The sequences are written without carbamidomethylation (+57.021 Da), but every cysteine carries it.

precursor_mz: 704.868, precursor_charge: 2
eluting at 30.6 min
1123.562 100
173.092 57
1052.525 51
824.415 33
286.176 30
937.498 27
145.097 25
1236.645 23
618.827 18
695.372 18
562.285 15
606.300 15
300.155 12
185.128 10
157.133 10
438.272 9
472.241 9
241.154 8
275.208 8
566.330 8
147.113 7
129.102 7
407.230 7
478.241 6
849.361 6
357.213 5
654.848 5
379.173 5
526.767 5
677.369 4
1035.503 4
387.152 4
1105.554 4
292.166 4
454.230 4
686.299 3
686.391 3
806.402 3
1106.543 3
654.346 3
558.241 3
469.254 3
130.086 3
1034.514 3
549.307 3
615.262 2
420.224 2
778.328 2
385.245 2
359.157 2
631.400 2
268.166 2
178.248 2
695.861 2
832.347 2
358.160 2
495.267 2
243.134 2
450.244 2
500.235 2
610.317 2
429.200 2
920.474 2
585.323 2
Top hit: TAIADIEEQYKK, very strong
Mods: none
Molecular formula: C62H101N15O22
Monoisotopic mass: 1407.7246 Da
Share of listed intensity explained: 87%
Backbone bonds with an ion: 11 of 11
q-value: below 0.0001
Neutral mass: 1407.721 Da
Matched peaks: y1-18 = 129.102, y1-17 = 130.086, a2 = 145.097, y1 = 147.113, internal AI-28 = 157.133, b2 = 173.092, internal AI = 185.128, internal IE = 243.134, b3-18 = 268.166, y2 = 275.208, b3 = 286.176, internal YK = 292.166, internal IAD = 300.155, b4 = 357.213, internal DIE = 358.160, internal EEQ = 387.152, internal QYK = 420.224, internal ADIE = 429.200, y3 = 438.272, b5-18 = 454.230, y7^2 = 469.254, b5 = 472.241, internal IEEQ = 500.235, y8^2 = 526.767, y4-17 = 549.307, y9^2 = 562.285, y4 = 566.330, b6 = 585.323, y10-17^2 = 610.317, y10^2 = 618.827, y11^2 = 654.346, y5 = 695.372, precursor-18^2 = 695.861, y6-18 = 806.402, y6 = 824.415, y7-17 = 920.474, y7 = 937.498, y8-18 = 1034.514, y8-17 = 1035.503, y8 = 1052.525, y9-18 = 1105.554, y9-17 = 1106.543, y9 = 1123.562, y10 = 1236.645

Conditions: The material is from Prevotella intermedia ATCC 25611 = DSM 20706. Experimental condition: strain: ATCC 25611. Protein digestion was performed with trypsin. Mass spectrometer used: Orbitrap Fusion Lumos.